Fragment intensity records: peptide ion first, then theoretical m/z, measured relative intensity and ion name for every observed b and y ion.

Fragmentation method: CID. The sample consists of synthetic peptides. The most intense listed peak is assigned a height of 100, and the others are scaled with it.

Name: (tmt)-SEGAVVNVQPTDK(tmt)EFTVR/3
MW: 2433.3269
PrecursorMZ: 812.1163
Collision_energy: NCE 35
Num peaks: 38
274.187 1 y2
317.202 4 b1
375.235 3 y3
446.245 11 b2
503.266 7 b3
504.806 100 y6²⁺
522.303 17 y4
574.303 24 b4
612.843 4 y8²⁺
651.346 8 y5
661.369 46 y9²⁺
673.372 56 b5
725.399 23 y10²⁺
772.440 32 b6
774.933 17 y11²⁺
831.954 6 y12²⁺
881.488 15 y13²⁺
886.483 41 b7
892.501 4 b13²⁺
931.023 7 y14²⁺
957.023 23 b14²⁺
966.541 4 y15²⁺
985.552 25 b8
995.052 34 y16²⁺
1008.604 13 y6
1030.557 8 b15²⁺
1059.573 20 y17²⁺
1081.081 13 b16²⁺
1113.610 28 b9
1123.631 4 y7
1130.615 34 b17²⁺
1224.679 4 y8
1311.711 1 b11
1321.731 56 y9
1426.738 28 b12
1449.790 10 y10
1548.858 3 y11
1662.901 4 y12

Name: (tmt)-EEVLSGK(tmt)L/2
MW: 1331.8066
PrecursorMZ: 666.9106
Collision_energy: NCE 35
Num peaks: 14
359.213 37 b1
487.808 4 y7²⁺
488.255 77 b2
489.360 58 y2
546.381 31 y3
587.324 73 b3
601.363 100 b7²⁺
633.413 60 y4
700.408 33 b4
746.497 53 y5
787.440 16 b5
844.461 5 b6
845.566 37 y6
974.608 15 y7

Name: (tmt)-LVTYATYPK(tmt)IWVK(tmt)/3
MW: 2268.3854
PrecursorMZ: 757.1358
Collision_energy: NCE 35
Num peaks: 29
331.215 1 y3²⁺
343.254 31 b1
376.276 36 y1
442.323 27 b2
475.344 22 y2
543.370 22 b3
566.386 4 y5²⁺
614.913 100 y6²⁺
661.423 52 y3
696.444 53 y7²⁺
706.434 25 b4
746.968 4 y8²⁺
748.450 5 b9²⁺
774.508 28 y4
777.471 30 b5
782.487 24 y9²⁺
804.992 35 b10²⁺
864.018 22 y10²⁺
878.518 34 b6
898.032 22 b11²⁺
914.542 45 y11²⁺
947.566 45 b12²⁺
964.076 47 y12²⁺
1041.582 21 b7
1131.765 5 y5
1228.818 40 y6
1391.881 5 y7
1492.929 3 y8
1563.966 2 y9

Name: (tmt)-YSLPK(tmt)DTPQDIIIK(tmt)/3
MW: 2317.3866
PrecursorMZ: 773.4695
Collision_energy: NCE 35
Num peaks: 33
301.726 5 y3²⁺
358.268 3 y4²⁺
376.276 39 y1
393.234 3 b1
415.781 2 y5²⁺
480.266 7 b2
489.360 18 y2
524.334 4 b5²⁺
528.337 2 y7²⁺
578.861 3 y8²⁺
581.847 100 b6²⁺
593.350 8 b3
602.444 14 y3
632.371 14 b7²⁺
636.374 3 y9²⁺
680.897 10 b8²⁺
690.402 3 b4
715.528 34 y4
744.927 32 b9²⁺
802.440 48 b10²⁺
830.555 7 y5
858.982 18 b11²⁺
863.529 20 y11²⁺
915.524 21 b12²⁺
920.071 8 y12²⁺
958.613 3 y6
963.587 10 y13²⁺
972.066 10 b13²⁺
1055.666 14 y7
1156.714 23 y8
1162.687 3 b6
1263.735 2 b7
1271.741 2 y9

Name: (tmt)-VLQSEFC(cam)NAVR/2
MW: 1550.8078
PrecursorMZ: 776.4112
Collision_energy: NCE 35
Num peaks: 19
274.187 1 y2
329.239 50 b1
345.224 3 y3
442.323 41 b2
459.267 9 y4
570.381 44 b3
619.298 8 y5
657.413 17 b4
766.366 30 y6
786.456 35 b5
895.409 15 y7
933.524 21 b6
982.441 50 y8
1093.555 24 b7
1110.500 48 y9
1207.598 10 b8
1223.584 100 y10
1278.635 18 b9
1377.703 25 b10

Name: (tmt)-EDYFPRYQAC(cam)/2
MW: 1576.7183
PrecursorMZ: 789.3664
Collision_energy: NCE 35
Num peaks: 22
250.086 2 y2
359.213 15 b1
471.219 1 y7²⁺
474.240 96 b2
519.266 15 b6²⁺
541.208 2 y4
600.798 4 b7²⁺
610.264 2 y9²⁺
637.303 36 b3
664.827 37 b8²⁺
697.309 6 y5
700.346 39 b9²⁺
784.371 2 b4
794.361 10 y6
881.424 2 b5
941.430 18 y7
1037.525 4 b6
1104.493 100 y8
1200.589 1 b7
1219.520 16 y9
1328.647 2 b8
1399.684 2 b9

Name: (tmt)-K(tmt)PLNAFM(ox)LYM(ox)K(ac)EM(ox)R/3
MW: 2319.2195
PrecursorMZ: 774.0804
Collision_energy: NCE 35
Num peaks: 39
294.218 10 b1²⁺
322.154 10 y2
399.286 8 b3²⁺
451.197 6 y3
456.308 30 b4²⁺
466.204 3 y6²⁺
491.826 51 b5²⁺
522.746 4 y7²⁺
565.360 100 b6²⁺
587.428 48 b1
596.264 5 y8²⁺
621.302 13 y4
638.878 55 b7²⁺
669.798 3 y9²⁺
684.481 3 b2
695.420 89 b8²⁺
705.317 11 y10²⁺
768.338 5 y5
776.952 12 b9²⁺
797.565 4 b3
818.880 16 y12²⁺
850.469 19 b10²⁺
867.407 32 y13²⁺
911.608 10 b4
931.401 29 y6
935.522 24 b11²⁺
982.645 17 b5
1000.044 24 b12²⁺
1044.485 20 y7
1073.561 16 b13²⁺
1129.713 14 b6
1191.521 10 y8
1276.749 4 b7
1338.589 3 y9
1389.833 9 b8
1409.626 1 y10
1523.669 1 y11
1552.896 1 b9
1733.806 2 y13

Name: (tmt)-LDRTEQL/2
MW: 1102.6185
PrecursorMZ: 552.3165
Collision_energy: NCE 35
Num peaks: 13
260.160 3 y2
343.254 6 b1
358.219 12 b4²⁺
422.740 100 b5²⁺
458.281 47 b2
486.769 76 b6²⁺
490.251 2 y4
614.382 5 b3
646.352 41 y5
715.430 1 b4
761.379 13 y6
844.473 6 b5
972.531 2 b6